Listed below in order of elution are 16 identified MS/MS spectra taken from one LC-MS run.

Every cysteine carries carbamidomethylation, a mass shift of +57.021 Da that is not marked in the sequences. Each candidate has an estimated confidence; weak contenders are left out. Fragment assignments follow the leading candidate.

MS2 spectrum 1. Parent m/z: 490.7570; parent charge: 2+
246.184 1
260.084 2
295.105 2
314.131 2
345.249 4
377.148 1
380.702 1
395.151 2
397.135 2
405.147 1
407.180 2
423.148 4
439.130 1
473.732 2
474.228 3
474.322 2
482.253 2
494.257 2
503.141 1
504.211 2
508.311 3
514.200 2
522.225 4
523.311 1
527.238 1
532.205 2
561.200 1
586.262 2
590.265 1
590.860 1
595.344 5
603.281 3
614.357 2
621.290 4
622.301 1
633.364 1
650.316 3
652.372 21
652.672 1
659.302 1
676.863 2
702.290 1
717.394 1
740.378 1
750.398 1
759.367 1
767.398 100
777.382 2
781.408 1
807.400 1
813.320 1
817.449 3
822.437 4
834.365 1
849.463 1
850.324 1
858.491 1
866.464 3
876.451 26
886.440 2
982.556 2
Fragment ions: y2+ +VK 246.184; y3+ +V 345.249; y4+ +Y 508.311; y5+ +S 595.344; y6+ +G 652.372; y7+ +D 767.398; y8+ +V 866.464
Top candidate: NVDGSYVVK
Estimated confidence: 99%
Close rivals: n/a
Modifications: none; Formula: C43H69N11O15; Monoisotopic mass: 979.4975 Da; Error: +2.0 ppm; Residues whose order the peaks leave open: V8-K9

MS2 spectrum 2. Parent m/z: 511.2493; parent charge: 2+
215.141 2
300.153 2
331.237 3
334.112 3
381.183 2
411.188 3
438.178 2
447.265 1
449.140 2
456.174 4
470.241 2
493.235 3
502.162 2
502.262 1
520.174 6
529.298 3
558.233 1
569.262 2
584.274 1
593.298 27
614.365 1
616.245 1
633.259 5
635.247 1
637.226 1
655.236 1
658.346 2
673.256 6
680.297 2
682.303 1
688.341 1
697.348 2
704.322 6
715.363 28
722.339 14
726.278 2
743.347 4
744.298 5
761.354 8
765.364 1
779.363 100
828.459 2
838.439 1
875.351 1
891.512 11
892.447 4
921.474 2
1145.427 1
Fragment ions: y3+ +ALK 331.237; y5+ +M[+15.9949]D 593.298; y6+ +E 722.339; y7+ +G 779.363; y8+ +L 892.447; b3+ +ELG 300.153; y5-CH4SO+ 529.298; y6-CH4SO+ 658.346; y7-CH4SO+ 715.363; y7-H2O+ 761.354; y7-H2O++ 381.183; b4-H2O+ 411.188; b6-H2O+ 673.256; a2+ 215.141
Top candidate: ELGEM[+15.9949]DALK
Estimated confidence: 99%
Close rivals: n/a
Modifications: oxidation on M5; Formula: C42H72N10O17S; Monoisotopic mass: 1020.4798 Da; Error: +4.2 ppm; Source protein: 40S ribosomal protein S12 (AM587_10014103, W2GCA4); Residues whose order the peaks leave open: M5-D6, A7-K9

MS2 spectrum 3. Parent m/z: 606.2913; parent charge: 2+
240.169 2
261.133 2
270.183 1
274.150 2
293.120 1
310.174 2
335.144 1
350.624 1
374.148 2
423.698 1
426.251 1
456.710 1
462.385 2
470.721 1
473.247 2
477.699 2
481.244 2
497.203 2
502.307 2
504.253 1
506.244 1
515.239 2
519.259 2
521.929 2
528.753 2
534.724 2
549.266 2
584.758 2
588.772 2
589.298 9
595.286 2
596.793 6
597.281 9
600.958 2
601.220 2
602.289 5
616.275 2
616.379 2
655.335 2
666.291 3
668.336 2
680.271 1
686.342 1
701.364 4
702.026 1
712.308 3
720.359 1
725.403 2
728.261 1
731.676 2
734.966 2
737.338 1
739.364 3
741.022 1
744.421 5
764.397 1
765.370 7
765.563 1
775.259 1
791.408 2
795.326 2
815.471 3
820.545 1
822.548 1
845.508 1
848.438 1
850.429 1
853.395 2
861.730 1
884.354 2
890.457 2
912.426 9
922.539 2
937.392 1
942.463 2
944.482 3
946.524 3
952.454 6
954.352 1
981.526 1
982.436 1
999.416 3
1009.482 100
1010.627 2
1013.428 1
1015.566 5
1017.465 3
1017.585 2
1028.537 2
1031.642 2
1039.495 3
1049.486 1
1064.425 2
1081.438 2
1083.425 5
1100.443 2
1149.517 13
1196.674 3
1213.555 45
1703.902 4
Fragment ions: y5+ 519.259; y6+ +M[+15.9949] 666.291; y7+ +V 765.370; y8+ +F 912.426; y8++ 456.710; y9+ +P 1009.482; y6-CH4SO+ 602.289; y7-CH4SO+ 701.364; parent-H2O++ 597.281
Top candidate: TTPFVM[+15.9949]AEGSR
Estimated confidence: 90%
Close rivals: n/a
Modifications: oxidation on M6; Formula: C51H82N14O18S; Monoisotopic mass: 1210.5652 Da; Error: +2.3 ppm; Residues whose order the peaks leave open: A7-R11

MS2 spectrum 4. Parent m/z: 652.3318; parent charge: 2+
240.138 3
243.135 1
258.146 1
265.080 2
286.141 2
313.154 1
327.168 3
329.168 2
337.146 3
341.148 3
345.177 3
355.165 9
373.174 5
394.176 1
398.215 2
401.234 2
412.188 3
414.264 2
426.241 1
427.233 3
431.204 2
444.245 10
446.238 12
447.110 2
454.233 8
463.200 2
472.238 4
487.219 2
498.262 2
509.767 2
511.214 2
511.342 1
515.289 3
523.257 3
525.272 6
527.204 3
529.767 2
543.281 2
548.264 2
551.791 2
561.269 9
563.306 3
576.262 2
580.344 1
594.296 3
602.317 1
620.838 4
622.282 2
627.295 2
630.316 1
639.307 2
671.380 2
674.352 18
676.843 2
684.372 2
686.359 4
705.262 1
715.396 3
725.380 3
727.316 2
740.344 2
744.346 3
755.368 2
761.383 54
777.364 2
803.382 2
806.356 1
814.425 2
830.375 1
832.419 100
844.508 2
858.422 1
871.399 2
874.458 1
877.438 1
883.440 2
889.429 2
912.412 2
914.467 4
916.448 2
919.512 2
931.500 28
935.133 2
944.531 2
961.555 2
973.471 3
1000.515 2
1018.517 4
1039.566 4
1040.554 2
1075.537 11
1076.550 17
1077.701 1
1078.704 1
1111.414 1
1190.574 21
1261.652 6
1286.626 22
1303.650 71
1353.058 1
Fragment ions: y4+ 446.238; y5+ +D 561.269; y6+ +L 674.352; y7+ +S 761.383; y8+ +A 832.419; y9+ +V 931.500; y10+ +S 1018.517; y10++ 509.767; y11+ +G 1075.537; y12+ +D 1190.574; b3+ +LDG 286.141; b4+ +S 373.174; b5+ +V 472.238; b6+ +A 543.281; b7+ +S 630.316; b9+ +LD 858.422; y6-NH3++ 329.168; y7-NH3+ 744.346; y8-H2O+ 814.425; y9-NH3+ 914.467; y10-H2O+ 1000.515; y11-NH3++ 529.767; b4-H2O+ 355.165; b5-H2O+ 454.233; b6-H2O+ 525.272; b8-H2O+ 725.380; a3+ 258.146; a4+ 345.177; a5+ 444.245; a6+ 515.289; a7+ 602.317; parent+ 1303.650
Top candidate: LDGSVASLDGNQK
Estimated confidence: 99%
Close rivals: n/a
Modifications: none; Formula: C53H90N16O22; Monoisotopic mass: 1302.6416 Da; Error: +5.7 ppm; Residues whose order the peaks leave open: G10-K13

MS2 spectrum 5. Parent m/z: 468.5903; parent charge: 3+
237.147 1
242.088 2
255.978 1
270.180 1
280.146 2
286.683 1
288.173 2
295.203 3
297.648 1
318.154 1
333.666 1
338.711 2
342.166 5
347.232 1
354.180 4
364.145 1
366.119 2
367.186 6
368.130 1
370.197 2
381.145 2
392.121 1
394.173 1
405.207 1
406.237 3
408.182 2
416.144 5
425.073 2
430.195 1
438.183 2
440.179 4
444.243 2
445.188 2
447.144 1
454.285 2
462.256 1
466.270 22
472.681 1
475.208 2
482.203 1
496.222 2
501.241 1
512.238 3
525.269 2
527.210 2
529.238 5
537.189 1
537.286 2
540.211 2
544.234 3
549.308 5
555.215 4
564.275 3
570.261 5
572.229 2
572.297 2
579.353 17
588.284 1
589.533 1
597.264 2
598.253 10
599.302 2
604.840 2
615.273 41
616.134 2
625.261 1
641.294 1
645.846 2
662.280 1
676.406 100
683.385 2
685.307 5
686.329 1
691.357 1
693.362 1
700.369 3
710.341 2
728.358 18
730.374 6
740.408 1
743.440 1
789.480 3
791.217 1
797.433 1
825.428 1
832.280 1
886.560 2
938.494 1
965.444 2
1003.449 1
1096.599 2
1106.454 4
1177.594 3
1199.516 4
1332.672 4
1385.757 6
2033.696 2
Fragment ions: y4+ 466.270; y5+ +L 579.353; y6+ +P 676.406; y6++ 338.711; y7+ +L 789.480; b6+ 615.273; b7+ +L 728.358; b9+ +PL 938.494; b6-H2O+ 597.264; b6-NH3+ 598.253; b7-H2O+ 710.341; a7+ 700.369; LVG internal 270.180; DEGN internal 416.144; KDEG internal 430.195
Top candidate: AKDEGNLPLVGYK
Estimated confidence: 90%
Close rivals: n/a
Modifications: none; Formula: C63H102N16O20; Monoisotopic mass: 1402.7456 Da; Error: +2.4 ppm; Residues whose order the peaks leave open: A1-N6, V10-K13

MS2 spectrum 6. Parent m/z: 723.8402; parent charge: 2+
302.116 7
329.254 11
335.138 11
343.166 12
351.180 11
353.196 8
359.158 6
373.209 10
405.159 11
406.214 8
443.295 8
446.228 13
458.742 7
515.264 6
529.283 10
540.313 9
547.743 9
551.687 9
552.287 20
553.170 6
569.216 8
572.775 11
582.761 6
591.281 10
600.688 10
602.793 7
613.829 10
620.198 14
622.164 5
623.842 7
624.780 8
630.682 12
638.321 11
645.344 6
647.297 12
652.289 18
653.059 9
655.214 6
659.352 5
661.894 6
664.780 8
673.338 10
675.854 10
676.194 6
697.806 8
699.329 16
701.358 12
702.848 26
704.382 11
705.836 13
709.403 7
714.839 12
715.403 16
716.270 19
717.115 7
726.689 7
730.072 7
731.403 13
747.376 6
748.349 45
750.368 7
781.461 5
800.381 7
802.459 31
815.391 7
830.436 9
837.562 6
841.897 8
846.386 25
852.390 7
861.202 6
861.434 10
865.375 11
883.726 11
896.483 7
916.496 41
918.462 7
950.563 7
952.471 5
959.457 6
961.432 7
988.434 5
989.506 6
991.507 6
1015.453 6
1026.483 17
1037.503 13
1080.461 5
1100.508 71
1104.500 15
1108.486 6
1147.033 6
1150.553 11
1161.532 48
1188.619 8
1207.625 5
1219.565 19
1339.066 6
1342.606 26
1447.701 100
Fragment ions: y5+ 647.297; y6+ +T 748.349; y7+ +L 861.434; y8+ +Q 989.506; y9+ +D 1104.500; y10+ +D 1219.565; b3+ +NLD 343.166; b6+ +DQL 699.329; b7+ +T 800.381; b5-NH3+ 569.216; parent-H2O++ 714.839
Top candidate: NLDDQLTDDELR
Estimated confidence: 90%
Close rivals: n/a
Modifications: none; Formula: C58H95N17O26; Monoisotopic mass: 1445.6634 Da; Error: +1.7 ppm; Source protein: Polyadenylate-binding protein (AM587_10014816, W2N959); Residues whose order the peaks leave open: N1-L2, D8-R12

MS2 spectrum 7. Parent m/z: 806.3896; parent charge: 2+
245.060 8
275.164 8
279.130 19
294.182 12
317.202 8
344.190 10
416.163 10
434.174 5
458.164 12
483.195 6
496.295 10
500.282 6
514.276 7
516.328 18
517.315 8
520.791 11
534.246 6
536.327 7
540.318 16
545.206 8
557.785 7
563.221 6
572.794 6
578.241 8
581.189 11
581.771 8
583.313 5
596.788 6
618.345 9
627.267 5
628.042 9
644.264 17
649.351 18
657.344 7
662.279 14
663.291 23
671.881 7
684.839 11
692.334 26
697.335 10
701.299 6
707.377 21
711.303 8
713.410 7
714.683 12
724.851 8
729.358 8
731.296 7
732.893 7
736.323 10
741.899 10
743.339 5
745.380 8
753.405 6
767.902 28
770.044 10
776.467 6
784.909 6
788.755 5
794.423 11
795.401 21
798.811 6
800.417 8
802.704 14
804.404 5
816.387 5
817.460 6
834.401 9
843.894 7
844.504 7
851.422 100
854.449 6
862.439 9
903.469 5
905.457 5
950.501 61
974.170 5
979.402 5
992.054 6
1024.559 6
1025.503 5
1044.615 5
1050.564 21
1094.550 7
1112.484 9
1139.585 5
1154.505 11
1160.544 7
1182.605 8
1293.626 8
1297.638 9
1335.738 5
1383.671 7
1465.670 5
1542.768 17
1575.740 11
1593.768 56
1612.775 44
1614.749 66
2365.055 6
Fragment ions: y2+ +FK 294.182; y6+ 707.377; y8+ +GS 851.422; y9+ +V 950.501; y13+ 1383.671; y13++ 692.334; b5+ 563.221; b6+ +V 662.279; b14+ 1465.670; y8-NH3+ 834.401; b5-H2O+ 545.206; b6-H2O+ 644.264; b7-H2O+ 743.339; SCSV internal 434.174
Top candidate: VESCSVVGSGLENFK
Estimated confidence: 99%
Close rivals: n/a
Modifications: only the fixed ones; Formula: C68H110N18O25S; Monoisotopic mass: 1610.7610 Da; Error: +2.2 ppm; Residues whose order the peaks leave open: V1-E2, S3-S5, G8-S9, G10-N13

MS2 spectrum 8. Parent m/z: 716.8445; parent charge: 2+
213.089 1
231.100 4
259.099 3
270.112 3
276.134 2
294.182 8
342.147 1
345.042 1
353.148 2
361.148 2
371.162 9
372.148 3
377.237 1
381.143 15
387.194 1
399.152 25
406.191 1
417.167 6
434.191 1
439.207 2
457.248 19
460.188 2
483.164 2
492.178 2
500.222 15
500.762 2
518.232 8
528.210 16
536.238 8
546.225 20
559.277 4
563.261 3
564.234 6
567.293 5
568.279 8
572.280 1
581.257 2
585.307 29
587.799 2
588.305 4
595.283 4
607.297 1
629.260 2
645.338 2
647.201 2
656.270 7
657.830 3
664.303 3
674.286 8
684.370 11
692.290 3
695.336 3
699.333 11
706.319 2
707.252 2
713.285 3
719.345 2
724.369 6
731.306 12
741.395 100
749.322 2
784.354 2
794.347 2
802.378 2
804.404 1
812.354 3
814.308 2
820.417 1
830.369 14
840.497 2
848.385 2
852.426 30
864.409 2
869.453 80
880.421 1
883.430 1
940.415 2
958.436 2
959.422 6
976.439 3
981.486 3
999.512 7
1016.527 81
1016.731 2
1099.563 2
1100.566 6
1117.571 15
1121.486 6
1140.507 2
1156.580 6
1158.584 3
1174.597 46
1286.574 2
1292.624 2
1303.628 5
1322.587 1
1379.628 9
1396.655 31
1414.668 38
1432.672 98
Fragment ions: y2+ +FK 294.182; y3+ +Y 457.248; y4+ +Q 585.307; y5+ +V 684.370; y6+ +G 741.395; y7+ +Q 869.453; y8+ +F 1016.527; y9+ +T 1117.571; y9++ 559.277; y10+ +G 1174.597; y10++ 587.799; y11+ +E 1303.628; b4+ 417.167; b5+ +F 564.234; b6+ +Q 692.290; b7+ +G 749.322; b8+ +V 848.385; b9+ +Q 976.439; b11+ +YF 1286.574; y4-H2O+ 567.293; y4-NH3+ 568.279; y6-NH3+ 724.369; y7-NH3+ 852.426; y8-NH3+ 999.512; y9-H2O+ 1099.563; y10-H2O+ 1156.580; b4-H2O+ 399.152; b5-H2O+ 546.225; b6-H2O+ 674.286; b7-H2O+ 731.306; b8-H2O+ 830.369; b9-H2O+ 958.436; b9-NH3+ 959.422; b10-H2O+ 1121.486; a2+ 231.100; a5+ 536.238; parent+ 1432.672; FQ internal 276.134
Top candidate: EEGTFQGVQYFK
Estimated confidence: 99%
Close rivals: n/a
Modifications: none; Formula: C66H93N15O21; Monoisotopic mass: 1431.6670 Da; Error: +5.2 ppm; Source protein: Cytochrome c oxidase subunit 6b-1 (AM587_10004583, W2N0S8); Residues whose order the peaks leave open: none

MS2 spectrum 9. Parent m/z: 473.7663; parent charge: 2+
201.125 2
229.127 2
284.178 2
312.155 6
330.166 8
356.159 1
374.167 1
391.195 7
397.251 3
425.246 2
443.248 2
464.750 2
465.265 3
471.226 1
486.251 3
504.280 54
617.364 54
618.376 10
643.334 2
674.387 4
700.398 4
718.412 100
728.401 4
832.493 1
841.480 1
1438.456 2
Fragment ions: y3+ +TDR 391.195; y4+ +L 504.280; y5+ +I 617.364; y6+ +T 718.412; b3+ +DLT 330.166; b4+ +I 443.248; y3-NH3+ 374.167; y6-H2O+ 700.398; b3-H2O+ 312.155; a2+ 201.125
Top candidate: DLTILTDR
Estimated confidence: 99%
Close rivals: n/a
Modifications: none; Formula: C40H71N11O15; Monoisotopic mass: 945.5131 Da; Error: +5.2 ppm; Source protein: 13 kDa deflagellation-inducible protein (AM587_10004286, W2GZA1); Residues whose order the peaks leave open: D1-L2, T6-R8

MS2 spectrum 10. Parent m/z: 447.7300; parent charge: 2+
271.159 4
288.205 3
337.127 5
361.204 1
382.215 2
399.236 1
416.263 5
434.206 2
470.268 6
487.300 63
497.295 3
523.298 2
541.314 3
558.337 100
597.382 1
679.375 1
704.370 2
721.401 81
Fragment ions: y2+ +LR 288.205; y3+ +Q 416.263; y4+ +A 487.300; y5+ +A 558.337; y6+ +Y 721.401; y6++ 361.204; y3-NH3+ 399.236; y5-NH3+ 541.314; y5-NH3++ 271.159; y6-NH3+ 704.370; YAAQ internal 434.206
Top candidate: [+42.0106]-MYAAQLR
Estimated confidence: 99%
Close rivals: n/a
Modifications: acetylation on the N-terminus; Formula: C39H63N11O11S; Monoisotopic mass: 893.4429 Da; Error: +2.8 ppm; Residues whose order the peaks leave open: L6-R7

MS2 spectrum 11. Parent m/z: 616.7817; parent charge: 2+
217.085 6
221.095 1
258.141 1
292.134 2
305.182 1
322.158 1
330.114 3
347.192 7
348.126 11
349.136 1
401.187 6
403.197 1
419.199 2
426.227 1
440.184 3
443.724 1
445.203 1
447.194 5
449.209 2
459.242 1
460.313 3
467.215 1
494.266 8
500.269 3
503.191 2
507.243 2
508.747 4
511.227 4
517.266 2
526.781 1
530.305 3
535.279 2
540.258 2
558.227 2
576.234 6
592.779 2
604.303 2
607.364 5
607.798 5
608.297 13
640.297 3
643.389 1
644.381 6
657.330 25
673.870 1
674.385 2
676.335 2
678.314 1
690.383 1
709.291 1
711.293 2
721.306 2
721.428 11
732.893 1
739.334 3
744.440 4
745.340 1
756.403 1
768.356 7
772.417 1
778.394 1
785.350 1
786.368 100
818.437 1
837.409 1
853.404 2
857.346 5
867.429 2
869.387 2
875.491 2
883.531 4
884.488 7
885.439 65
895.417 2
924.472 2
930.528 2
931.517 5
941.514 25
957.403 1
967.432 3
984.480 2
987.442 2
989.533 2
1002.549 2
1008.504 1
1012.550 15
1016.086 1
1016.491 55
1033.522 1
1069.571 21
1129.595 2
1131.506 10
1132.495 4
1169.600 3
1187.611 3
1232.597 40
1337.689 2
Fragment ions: y3+ +AEK 347.192; y4+ +F 494.266; y5+ +Y 657.330; y6+ +E 786.368; y7+ +V 885.439; y8+ +M 1016.491; y8++ 508.747; y9+ +D 1131.506; b2+ +TD 217.085; b3+ +M 348.126; b4+ +V 447.194; b5+ +E 576.234; b8+ +YFA 957.403; y2-H2O+ 258.141; y5-NH3+ 640.297; y6-H2O+ 768.356; y7-H2O+ 867.429; b3-H2O+ 330.114; b5-H2O+ 558.227; a4+ 419.199; EYF internal 440.184
Top candidate: TDMVEYFAEK
Estimated confidence: 99%
Close rivals: n/a
Modifications: none; Formula: C55H81N11O19S; Monoisotopic mass: 1231.5431 Da; Error: +4.7 ppm; Residues whose order the peaks leave open: E9-K10

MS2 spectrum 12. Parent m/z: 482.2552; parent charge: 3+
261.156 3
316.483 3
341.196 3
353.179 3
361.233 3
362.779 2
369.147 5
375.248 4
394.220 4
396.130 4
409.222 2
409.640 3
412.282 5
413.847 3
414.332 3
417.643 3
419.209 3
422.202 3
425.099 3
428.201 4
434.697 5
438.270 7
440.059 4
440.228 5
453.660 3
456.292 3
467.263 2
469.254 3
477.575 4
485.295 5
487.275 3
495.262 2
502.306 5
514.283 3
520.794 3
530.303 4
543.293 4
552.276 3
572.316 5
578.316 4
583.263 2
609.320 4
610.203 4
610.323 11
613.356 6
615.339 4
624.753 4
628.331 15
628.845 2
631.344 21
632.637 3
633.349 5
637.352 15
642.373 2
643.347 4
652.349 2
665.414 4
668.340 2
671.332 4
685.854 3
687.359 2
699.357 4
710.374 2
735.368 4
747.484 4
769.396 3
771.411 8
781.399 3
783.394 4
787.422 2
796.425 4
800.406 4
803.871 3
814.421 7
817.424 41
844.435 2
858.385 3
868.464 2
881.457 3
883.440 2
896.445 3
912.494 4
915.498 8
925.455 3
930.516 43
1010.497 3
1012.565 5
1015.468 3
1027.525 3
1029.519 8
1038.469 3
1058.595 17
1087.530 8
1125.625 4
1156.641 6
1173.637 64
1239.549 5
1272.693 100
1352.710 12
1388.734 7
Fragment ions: y2+ +NK 261.156; y4+ +QL 502.306; y5+ +E 631.344; y6+ +W 817.424; y7+ +L 930.516; y8+ +K 1058.595; y9+ +D 1173.637; y10+ +V 1272.693; b6+ 628.331; b7+ +W 814.421; y6-NH3+ 800.406; y7-H2O+ 912.494; y8-H2O++ 520.794; y9-H2O++ 578.316; y11-NH3++ 685.854; b4-H2O+ 369.147; b6-H2O+ 610.323; b8-H2O+ 925.455; DKLW internal 543.293
Top candidate: GDVDKLWEQLNK
Estimated confidence: 99%
Close rivals: n/a
Modifications: none; Formula: C64H101N17O21; Monoisotopic mass: 1443.7358 Da; Error: +5.5 ppm; Source protein: protein-disulfide reductase (AM587_10013814, W2HBQ1); Residues whose order the peaks leave open: G1-D2, Q9-L10, N11-K12

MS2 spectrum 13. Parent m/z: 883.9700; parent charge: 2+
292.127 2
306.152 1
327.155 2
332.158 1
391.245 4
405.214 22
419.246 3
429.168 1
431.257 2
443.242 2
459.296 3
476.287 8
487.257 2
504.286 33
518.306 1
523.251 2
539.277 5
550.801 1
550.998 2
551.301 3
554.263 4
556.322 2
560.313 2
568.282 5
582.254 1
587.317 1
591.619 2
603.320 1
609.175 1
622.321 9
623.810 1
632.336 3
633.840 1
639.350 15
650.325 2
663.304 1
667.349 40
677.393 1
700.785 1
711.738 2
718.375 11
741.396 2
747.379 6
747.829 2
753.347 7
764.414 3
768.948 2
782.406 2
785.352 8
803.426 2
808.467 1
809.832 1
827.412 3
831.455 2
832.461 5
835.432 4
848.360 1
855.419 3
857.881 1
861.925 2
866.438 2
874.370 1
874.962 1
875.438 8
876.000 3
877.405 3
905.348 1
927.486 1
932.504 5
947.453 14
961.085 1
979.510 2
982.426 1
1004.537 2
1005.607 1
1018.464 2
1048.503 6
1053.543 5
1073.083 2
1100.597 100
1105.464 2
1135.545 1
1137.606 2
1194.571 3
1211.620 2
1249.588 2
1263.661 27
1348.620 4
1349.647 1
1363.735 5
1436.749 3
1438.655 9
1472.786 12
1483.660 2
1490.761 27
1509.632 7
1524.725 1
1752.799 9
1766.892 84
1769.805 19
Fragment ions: y4+ 431.257; y5+ +E 560.313; y7+ +SA 718.375; y8+ +I 831.455; y9+ +T 932.504; y11+ +PA 1100.597; y11++ 550.801; y12+ +Y 1263.661; y12++ 632.336; y14+ +QV 1490.761; y15++ +Y 827.412; b3+ +LYQ 405.214; b4+ +V 504.286; b5+ +Y 667.349; b7+ +PA 835.432; y12-NH3++ 623.810; y14-H2O+ 1472.786; b4-NH3+ 487.257; b5-NH3+ 650.325; b6-NH3+ 747.379; a4+ 476.287; a5+ 639.350; parent-H2O++ 874.962; YQ internal 292.127; YQVY internal 554.263
Top candidate: LYQVYPATISAENVAK
Estimated confidence: 99%
Close rivals: n/a
Modifications: none; Formula: C81H127N19O25; Monoisotopic mass: 1765.9251 Da; Error: +0.2 ppm; Source protein: Eukaryotic translation initiation factor 3 subunit K (AM587_10009749, W2G8K8); Residues whose order the peaks leave open: P6-A7, S10-A11, N13-K16

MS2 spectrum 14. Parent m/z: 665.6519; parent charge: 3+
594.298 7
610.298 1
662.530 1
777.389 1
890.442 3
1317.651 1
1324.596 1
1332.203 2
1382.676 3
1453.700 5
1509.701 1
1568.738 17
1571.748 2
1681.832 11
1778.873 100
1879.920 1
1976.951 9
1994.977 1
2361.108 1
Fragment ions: y6+ 777.389; y12+ 1382.676; y13+ +A 1453.700; y14+ +D 1568.738; y15+ +L 1681.832; y16+ +P 1778.873; y17+ +T 1879.920
Top candidate: DTPLDASNGPHITDVWEK
Estimated confidence: 90%
Close rivals: n/a
Modifications: none; Formula: C87H131N23O31; Monoisotopic mass: 1993.9381 Da; Error: -2.1 ppm; Residues whose order the peaks leave open: S7-I12, T13-K18

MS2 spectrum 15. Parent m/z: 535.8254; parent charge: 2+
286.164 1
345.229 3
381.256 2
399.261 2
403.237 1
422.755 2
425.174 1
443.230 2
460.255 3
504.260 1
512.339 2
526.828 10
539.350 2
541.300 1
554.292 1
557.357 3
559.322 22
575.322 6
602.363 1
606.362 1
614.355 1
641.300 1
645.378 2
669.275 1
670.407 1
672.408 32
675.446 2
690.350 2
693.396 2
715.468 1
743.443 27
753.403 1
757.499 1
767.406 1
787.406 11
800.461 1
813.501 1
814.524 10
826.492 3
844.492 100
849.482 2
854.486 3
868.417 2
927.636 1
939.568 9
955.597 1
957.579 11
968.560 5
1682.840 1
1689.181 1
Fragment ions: y3+ +GIR 345.229; y4+ +D 460.255; y5+ +V 559.322; y6+ +I 672.408; y7+ +A 743.443; y8+ +T 844.492; y8++ 422.755; y9+ +L 957.579; b4+ 399.261; b5+ +I 512.339; y4-NH3+ 443.230; y8-H2O+ 826.492; y9-H2O+ 939.568; b4-H2O+ 381.256; parent-H2O++ 526.828
Top candidate: ILTAIVDGIR
Estimated confidence: 90%
Close rivals: n/a
Modifications: none; Formula: C48H87N13O14; Monoisotopic mass: 1069.6495 Da; Error: -12.4 ppm; Residues whose order the peaks leave open: G8-R10

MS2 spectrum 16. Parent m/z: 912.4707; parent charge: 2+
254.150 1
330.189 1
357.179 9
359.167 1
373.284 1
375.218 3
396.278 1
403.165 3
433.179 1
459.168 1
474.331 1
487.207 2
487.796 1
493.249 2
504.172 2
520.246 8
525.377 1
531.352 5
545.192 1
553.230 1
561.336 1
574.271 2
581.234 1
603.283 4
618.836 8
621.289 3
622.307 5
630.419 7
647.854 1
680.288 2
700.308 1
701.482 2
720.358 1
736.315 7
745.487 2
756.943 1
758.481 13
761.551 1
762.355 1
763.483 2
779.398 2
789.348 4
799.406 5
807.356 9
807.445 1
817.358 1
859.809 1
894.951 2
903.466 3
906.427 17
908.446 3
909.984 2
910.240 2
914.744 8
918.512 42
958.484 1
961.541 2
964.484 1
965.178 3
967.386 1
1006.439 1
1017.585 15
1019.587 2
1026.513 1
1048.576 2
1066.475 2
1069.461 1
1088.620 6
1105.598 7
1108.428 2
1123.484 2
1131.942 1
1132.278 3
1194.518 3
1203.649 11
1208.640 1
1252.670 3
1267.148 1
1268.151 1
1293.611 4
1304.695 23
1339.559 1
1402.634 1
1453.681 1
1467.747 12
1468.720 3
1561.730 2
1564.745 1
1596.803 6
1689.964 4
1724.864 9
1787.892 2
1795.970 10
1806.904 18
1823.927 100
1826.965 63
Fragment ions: y3+ +LLK 373.284; y4+ +T 474.331; y5+ +G 531.352; y6+ +V 630.419; y8+ +GA 758.481; y9+ +C 918.512; y10+ +V 1017.585; y11+ +A 1088.620; y12+ +D 1203.649; y13+ +T 1304.695; y14+ +Y 1467.747; y15+ +E 1596.803; y16+ +Q 1724.864; b3+ +VQE 357.179; b4+ +Y 520.246; b5+ +T 621.289; b6+ +D 736.315; b7+ +A 807.356; b8+ +V 906.427; b10+ +CG 1123.484; b11+ +A 1194.518; b15+ 1564.745; b5-H2O+ 603.283; b7-H2O+ 789.348; parent-H2O++ 903.466; parent+ 1823.927
Top candidate: VQEYTDAVCGAVGTLLK
Estimated confidence: 99%
Close rivals: n/a
Modifications: only the fixed ones; Formula: C79H130N20O27S; Monoisotopic mass: 1822.9135 Da; Error: +7.3 ppm; Source protein: Uncharacterized protein (AM587_10004340, A0A0W8CW84); Residues whose order the peaks leave open: L16-K17

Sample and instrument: The sample is from Phytophthora nicotianae. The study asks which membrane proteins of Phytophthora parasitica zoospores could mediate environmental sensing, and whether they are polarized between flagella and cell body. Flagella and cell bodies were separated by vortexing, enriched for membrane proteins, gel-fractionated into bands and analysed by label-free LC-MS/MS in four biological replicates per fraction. enzyme=trypsin. The peptides were measured on timsTOF Pro.